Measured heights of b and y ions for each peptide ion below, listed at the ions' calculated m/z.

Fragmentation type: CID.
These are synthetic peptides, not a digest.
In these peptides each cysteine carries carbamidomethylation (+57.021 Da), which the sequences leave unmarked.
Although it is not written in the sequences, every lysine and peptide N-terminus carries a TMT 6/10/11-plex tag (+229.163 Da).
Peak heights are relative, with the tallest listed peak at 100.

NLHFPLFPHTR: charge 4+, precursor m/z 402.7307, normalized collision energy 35
175.119 2 y1+
207.116 3 y3++
255.643 17 y4++
276.167 10 y2+
289.833 9 y7+++
297.682 84 b3++
329.177 5 y5++
338.855 11 y8+++
344.213 3 b1+
371.216 56 b4++
384.542 9 y9+++
385.719 3 y6++
413.226 11 y3+
419.742 7 b5++
434.245 100 y7++
444.919 2 b9+++
457.297 29 b2+
476.284 32 b6++
478.601 2 b10+++
507.780 23 y8++
510.278 44 y4+
549.819 23 b7++
594.356 26 b3+
598.345 2 b8++
657.347 21 y5+
741.424 5 b4+
770.431 5 y6+

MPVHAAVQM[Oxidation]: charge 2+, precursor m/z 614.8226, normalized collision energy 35
294.112 11 y2+
347.699 5 b4++
361.211 6 b1+
383.218 10 b5++
393.180 8 y3+
418.736 40 b6++
464.217 5 y4+
468.270 46 b7++
532.300 100 b8++
535.254 6 y5+
557.332 10 b3+
672.313 4 y6+
694.391 14 b4+
765.428 14 b5+
836.465 20 b6+
868.435 4 y8+
935.533 41 b7+
1063.592 3 b8+

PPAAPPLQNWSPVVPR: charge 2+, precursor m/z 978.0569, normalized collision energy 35
371.240 2 y3+
477.761 1 y8++
495.313 23 b3+
566.350 45 b4+
567.361 14 y5+
598.333 1 y10++
654.393 5 y6+
663.403 2 b5+
695.385 12 y12++
730.904 1 y13++
814.949 2 y15++
840.473 4 y7+
873.540 3 b7+
954.516 7 y8+
1001.598 3 b8+
1082.574 3 y9+
1115.641 3 b9+
1195.658 3 y10+
1292.711 7 y11+
1301.720 5 b10+
1388.752 12 b11+
1389.764 100 y12+
1460.801 12 y13+
1531.838 3 y14+
1584.874 1 b13+
1628.891 22 y15+
1683.942 8 b14+
1780.995 2 b15+

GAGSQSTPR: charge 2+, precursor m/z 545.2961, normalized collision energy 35
175.119 10 y1+
230.629 23 y4++
272.172 18 y2+
287.192 13 b1+
338.175 5 y6++
358.229 10 b2+
366.685 5 y7++
373.219 7 y3+
402.204 3 y8++
415.250 15 b3+
460.251 9 y4+
502.282 26 b4+
588.310 5 y5+
630.341 39 b5+
675.342 10 y6+
717.373 28 b6+
732.363 25 y7+
803.401 15 y8+
818.421 100 b7+
915.473 11 b8+

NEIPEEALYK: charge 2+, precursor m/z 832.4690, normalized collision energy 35
344.213 8 b1+
376.276 9 y1+
473.256 62 b2+
539.339 13 y2+
586.340 60 b3+
652.423 7 y3+
683.393 1 b4+
723.460 14 y4+
812.435 6 b5+
852.503 7 y5+
941.478 8 b6+
981.545 2 y6+
1012.515 6 b7+
1078.598 100 y7+
1125.599 8 b8+
1191.682 16 y8+
1288.662 6 b9+
1320.725 3 y9+

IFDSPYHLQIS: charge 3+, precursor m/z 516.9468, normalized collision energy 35
219.134 2 y2+
347.193 3 y3+
429.229 2 y7++
472.745 21 y8++
545.282 1 b7++
601.824 2 b8++
665.853 31 b9++
722.395 100 b10++
857.452 1 y7+

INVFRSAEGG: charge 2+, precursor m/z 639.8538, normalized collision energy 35
262.103 1 y3+
343.254 13 b1+
430.271 23 b5++
457.297 15 b2+
473.787 6 b6++
509.306 12 b7++
556.366 23 b3+
573.827 100 b8++
576.274 5 y6+
602.338 14 b9++
703.434 19 b4+
723.342 12 y7+
822.410 8 y8+
859.535 3 b5+
936.453 42 y9+
1017.604 1 b7+

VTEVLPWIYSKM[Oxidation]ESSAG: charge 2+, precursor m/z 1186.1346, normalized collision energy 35
559.329 30 b3+
658.397 52 b4+
659.332 4 y10++
771.481 91 b5+
868.534 4 b6+
888.029 9 b11++
961.547 4 b12++
1026.068 13 b13++
1041.508 9 y8+
1054.613 17 b7+
1069.584 13 b14++
1113.100 13 b15++
1148.619 22 b16++
1167.698 26 b8+
1204.572 17 y9+
1317.656 9 y10+
1330.761 9 b9+
1600.788 100 y12+
1713.872 22 y13+
1812.940 4 y14+